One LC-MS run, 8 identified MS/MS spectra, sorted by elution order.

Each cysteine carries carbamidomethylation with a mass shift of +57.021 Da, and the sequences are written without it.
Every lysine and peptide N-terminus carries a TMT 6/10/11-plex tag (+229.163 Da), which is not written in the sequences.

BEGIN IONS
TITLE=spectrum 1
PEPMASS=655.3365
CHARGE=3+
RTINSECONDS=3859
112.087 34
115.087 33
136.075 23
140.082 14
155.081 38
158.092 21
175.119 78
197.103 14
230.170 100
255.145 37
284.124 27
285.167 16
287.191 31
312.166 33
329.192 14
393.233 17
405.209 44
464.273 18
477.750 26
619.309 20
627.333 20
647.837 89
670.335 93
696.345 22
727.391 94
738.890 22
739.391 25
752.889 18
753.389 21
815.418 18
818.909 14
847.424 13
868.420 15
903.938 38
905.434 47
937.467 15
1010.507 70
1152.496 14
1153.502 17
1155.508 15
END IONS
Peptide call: GPNGDAGRPGEPGLMGPR
Est. probability: 90%
Not ruled out: nothing close
Elemental formula: C79[13C]4H135N26[15N]O26S; Protein: Collagen alpha-2(I) chain (Col1a2, Q01149)
What each peak is:
* 230.170 = cleaved tag
* 727.391 = y7
* 670.335 = b5
* 647.837 = y13++
* 175.119 = y1
* 1010.507 = y10
* 155.081 = internal-PG
* 255.145 = y2-NH3
* 112.087 = immonium R-NH3
* 312.166 = y3-NH3
* 287.191 = b1
* 284.124 = internal-PGE
* 477.750 = b8++
* 696.345 = b13++
* 158.092 = y1-NH3
* 753.389 = b14++ 13C
* 619.309 = b11++
* 752.889 = b14++
* 285.167 = internal-AGR
* 937.467 = b8-NH3
* 329.192 = y3

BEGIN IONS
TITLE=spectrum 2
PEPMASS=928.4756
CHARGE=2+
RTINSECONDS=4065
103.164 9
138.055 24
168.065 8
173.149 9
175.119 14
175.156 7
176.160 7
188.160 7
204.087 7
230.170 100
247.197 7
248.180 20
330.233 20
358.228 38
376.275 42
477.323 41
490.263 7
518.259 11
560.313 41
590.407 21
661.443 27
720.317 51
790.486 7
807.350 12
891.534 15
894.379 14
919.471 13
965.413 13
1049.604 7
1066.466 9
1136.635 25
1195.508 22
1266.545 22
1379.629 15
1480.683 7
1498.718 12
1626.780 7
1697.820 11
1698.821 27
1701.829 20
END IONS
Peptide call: QCSDSSATEALTK
Est. probability: 99%
Not ruled out: nothing close
Elemental formula: C70[13C]8H132N18[15N]2O29S; Protein: Stalled ribosome sensor GCN1 (Gcn1, E9PVA8)
What each peak is:
* 230.170 = cleaved tag
* 720.317 = b4
* 376.275 = y1
* 477.323 = y2
* 560.313 = y9-NH3++
* 358.228 = b1
* 661.443 = y4
* 1136.635 = y9
* 1266.545 = b10
* 1195.508 = b9
* 590.407 = y3
* 330.233 = a1
* 891.534 = y6
* 1379.629 = b11
* 894.379 = b6
* 965.413 = b7
* 919.471 = precursor-H2O++
* 1498.718 = y12
* 807.350 = b5
* 518.259 = b2
* 1066.466 = b8
* 790.486 = y5
* 490.263 = a2
* 1480.683 = b12
* 1049.604 = y8

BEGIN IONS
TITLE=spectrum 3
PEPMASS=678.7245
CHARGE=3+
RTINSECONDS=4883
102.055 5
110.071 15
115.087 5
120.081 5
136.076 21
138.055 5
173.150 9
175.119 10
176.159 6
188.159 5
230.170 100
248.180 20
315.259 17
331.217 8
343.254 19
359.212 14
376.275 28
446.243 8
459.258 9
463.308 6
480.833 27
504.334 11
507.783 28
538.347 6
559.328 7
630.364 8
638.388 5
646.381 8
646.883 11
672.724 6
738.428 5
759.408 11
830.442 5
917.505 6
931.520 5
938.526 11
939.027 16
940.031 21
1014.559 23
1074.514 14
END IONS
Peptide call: ESLAEAEDVKQK
Est. probability: 99%
Not ruled out: nothing close
Elemental formula: C80[13C]12H155N18[15N]3O29; Protein: DNA ligase (Lig1, Q3U4X8)
What each peak is:
* 230.170 = cleaved tag
* 376.275 = y1
* 480.833 = y4++
* 1074.514 = b8
* 359.212 = b1
* 759.408 = b5
* 504.334 = y2
* 446.243 = b2
* 331.217 = a1
* 630.364 = b4
* 559.328 = b3
* 538.347 = y5++
* 672.724 = precursor-H2O+++
* 638.388 = y7++
* 830.442 = b6
* 738.428 = y9++
* 102.055 = immonium E

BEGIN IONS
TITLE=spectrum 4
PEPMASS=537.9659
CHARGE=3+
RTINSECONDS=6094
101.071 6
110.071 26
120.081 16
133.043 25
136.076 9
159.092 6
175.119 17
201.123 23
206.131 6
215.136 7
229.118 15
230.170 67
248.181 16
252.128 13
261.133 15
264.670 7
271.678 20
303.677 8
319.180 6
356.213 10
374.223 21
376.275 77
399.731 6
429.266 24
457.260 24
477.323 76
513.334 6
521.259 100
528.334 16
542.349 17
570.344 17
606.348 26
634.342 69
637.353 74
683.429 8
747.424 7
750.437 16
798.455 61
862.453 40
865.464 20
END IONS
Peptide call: GSM[Oxidation]ILDICTK
Est. probability: 99%
Not ruled out: nothing close
Elemental formula: C63[13C]8H124N14[15N]2O21S2; Protein: Complement C3 (C3, Q2UVX4)
What each peak is:
* 521.259 = b3
* 376.275 = y1
* 477.323 = y2
* 637.353 = y3
* 634.342 = b4
* 230.170 = cleaved tag
* 798.455 = b6-CH4SO
* 862.453 = b6
* 606.348 = a4
* 133.043 = immonium C(cam)
* 457.260 = b3-CH4SO
* 201.123 = internal-LD-CO
* 374.223 = b2
* 865.464 = y5
* 570.344 = b4-CH4SO
* 750.437 = y4
* 229.118 = internal-LD
* 356.213 = b2-H2O
* 683.429 = b5-CH4SO
* 747.424 = b5
* 319.180 = y3++

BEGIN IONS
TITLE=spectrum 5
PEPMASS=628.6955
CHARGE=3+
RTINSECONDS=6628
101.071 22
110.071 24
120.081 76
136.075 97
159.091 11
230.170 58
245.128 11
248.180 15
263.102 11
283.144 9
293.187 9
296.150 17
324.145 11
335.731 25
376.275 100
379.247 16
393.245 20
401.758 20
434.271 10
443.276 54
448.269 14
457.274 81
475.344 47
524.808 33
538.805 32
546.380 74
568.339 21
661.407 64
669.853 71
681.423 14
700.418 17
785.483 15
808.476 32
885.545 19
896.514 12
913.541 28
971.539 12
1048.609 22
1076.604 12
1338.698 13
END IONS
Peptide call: RAQLSQYFDAVK
Est. probability: 99%
Not ruled out: nothing close
Elemental formula: C80[13C]8H140N20[15N]2O23; Protein: WW domain-binding protein 11 (Wbp11, Q923D5)
What each peak is:
* 376.275 = y1
* 136.075 = immonium Y
* 457.274 = b6++
* 120.081 = immonium F
* 546.380 = y3
* 669.853 = b9++
* 661.407 = y4
* 230.170 = cleaved tag
* 475.344 = y2
* 538.805 = b7++
* 808.476 = y5
* 913.541 = b6
* 1048.609 = a7
* 101.071 = immonium Q
* 568.339 = b3-NH3
* 393.245 = b5++
* 885.545 = a6
* 785.483 = b5
* 448.269 = b6-H2O++
* 681.423 = b4-NH3
* 1338.698 = b9
* 896.514 = b6-NH3
* 971.539 = y6
* 1076.604 = b7
* 263.102 = internal-FD
* 293.187 = b3++

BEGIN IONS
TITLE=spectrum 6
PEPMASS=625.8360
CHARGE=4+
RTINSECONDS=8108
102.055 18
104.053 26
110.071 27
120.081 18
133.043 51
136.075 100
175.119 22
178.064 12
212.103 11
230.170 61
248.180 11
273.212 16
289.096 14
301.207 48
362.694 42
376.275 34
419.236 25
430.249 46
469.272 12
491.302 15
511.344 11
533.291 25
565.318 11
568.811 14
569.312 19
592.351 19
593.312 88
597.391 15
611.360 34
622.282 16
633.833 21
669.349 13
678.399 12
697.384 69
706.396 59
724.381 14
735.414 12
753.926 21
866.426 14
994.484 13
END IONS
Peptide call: AEYLCQIGDKEGALTAFR
Est. probability: 99%
Not ruled out: nothing close
Elemental formula: C105[13C]8H180N26[15N]2O33S; Protein: 26S proteasome non-ATPase regulatory subunit 6 (Psmd6, Q99JI4)
What each peak is:
* 136.075 = immonium Y
* 593.312 = b3
* 697.384 = y11++
* 230.170 = cleaved tag
* 706.396 = b4
* 133.043 = immonium C(cam)
* 301.207 = b1
* 430.249 = b2
* 611.360 = y9++
* 175.119 = y1
* 753.926 = y12++
* 102.055 = immonium E
* 120.081 = immonium F
* 273.212 = a1
* 866.426 = b5
* 289.096 = internal-CQ
* 994.484 = b6
* 735.414 = y7
* 678.399 = y6
* 565.318 = a3

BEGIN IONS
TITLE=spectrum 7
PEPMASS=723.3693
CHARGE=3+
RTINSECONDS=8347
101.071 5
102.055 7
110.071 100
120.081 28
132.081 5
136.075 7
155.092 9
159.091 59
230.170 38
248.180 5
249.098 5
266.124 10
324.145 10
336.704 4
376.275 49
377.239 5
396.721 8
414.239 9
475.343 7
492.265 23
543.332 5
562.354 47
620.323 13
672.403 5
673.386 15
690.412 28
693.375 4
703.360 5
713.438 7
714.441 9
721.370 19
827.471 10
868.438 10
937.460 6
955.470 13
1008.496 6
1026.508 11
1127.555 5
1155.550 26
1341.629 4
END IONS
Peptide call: FDQTFSAEWHQWK
Est. probability: 99%
Not ruled out: nothing close
Elemental formula: C97[13C]8H144N22[15N]2O26; Protein: Procathepsin L (Ctsl, P06797)
What each peak is:
* 110.071 = immonium H
* 159.091 = immonium W
* 376.275 = y1
* 562.354 = y2
* 230.170 = cleaved tag
* 120.081 = immonium F
* 690.412 = y3
* 1155.550 = b8
* 492.265 = b2
* 721.370 = b4
* 673.386 = y3-NH3
* 955.470 = b6
* 620.323 = b3
* 1026.508 = b7
* 868.438 = b5
* 324.145 = internal-WH
* 266.124 = internal-HQ
* 827.471 = y4
* 414.239 = y4++
* 102.055 = immonium E
* 937.460 = b6-H2O
* 1008.496 = b7-H2O
* 377.239 = b1
* 703.360 = b4-H2O
* 672.403 = y3-H2O
* 101.071 = immonium Q
* 1127.555 = a8
* 1341.629 = b9
* 693.375 = a4

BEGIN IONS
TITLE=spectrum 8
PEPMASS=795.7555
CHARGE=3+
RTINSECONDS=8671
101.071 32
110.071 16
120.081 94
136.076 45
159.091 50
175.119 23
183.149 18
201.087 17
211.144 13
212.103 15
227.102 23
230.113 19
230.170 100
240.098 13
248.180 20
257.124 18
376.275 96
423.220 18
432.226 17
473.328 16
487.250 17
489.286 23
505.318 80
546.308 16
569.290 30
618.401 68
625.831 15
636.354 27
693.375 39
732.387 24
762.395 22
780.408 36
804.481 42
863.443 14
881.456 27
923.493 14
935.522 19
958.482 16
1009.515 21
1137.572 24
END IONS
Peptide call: ASTFGSTQQLAEMWLEK
Est. probability: 99%
Not ruled out: nothing close
Elemental formula: C101[13C]8H171N23[15N]2O32S; Protein: Chondroitin sulfate synthase 1 (Chsy1, Q6ZQ11)
What each peak is:
* 230.170 = cleaved tag
* 376.275 = y1
* 120.081 = immonium F
* 505.318 = y2
* 618.401 = y3
* 159.091 = immonium W
* 804.481 = y4
* 693.375 = b5
* 780.408 = b6
* 101.071 = immonium Q
* 636.354 = b4
* 881.456 = b7
* 1137.572 = b9
* 489.286 = b3
* 762.395 = b6-H2O
* 1009.515 = b8
* 230.113 = internal-TQ
* 935.522 = y5
* 257.124 = internal-QQ
* 201.087 = internal-AE
* 212.103 = internal-TQ-H2O
* 863.443 = b7-H2O

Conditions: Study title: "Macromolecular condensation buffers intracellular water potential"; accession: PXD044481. Sample source (organism): Mus musculus. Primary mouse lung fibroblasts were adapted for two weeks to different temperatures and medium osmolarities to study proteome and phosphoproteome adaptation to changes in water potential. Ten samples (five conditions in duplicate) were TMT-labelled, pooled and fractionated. The sample: material: primary lung fibroblasts; tmt channels: control, hypoosmotic, hyperosmotic, low temperature, high temperature (duplicates) mixed in one run. The digestion used trypsin. Instrument = Q Exactive; fragmentation = HCD.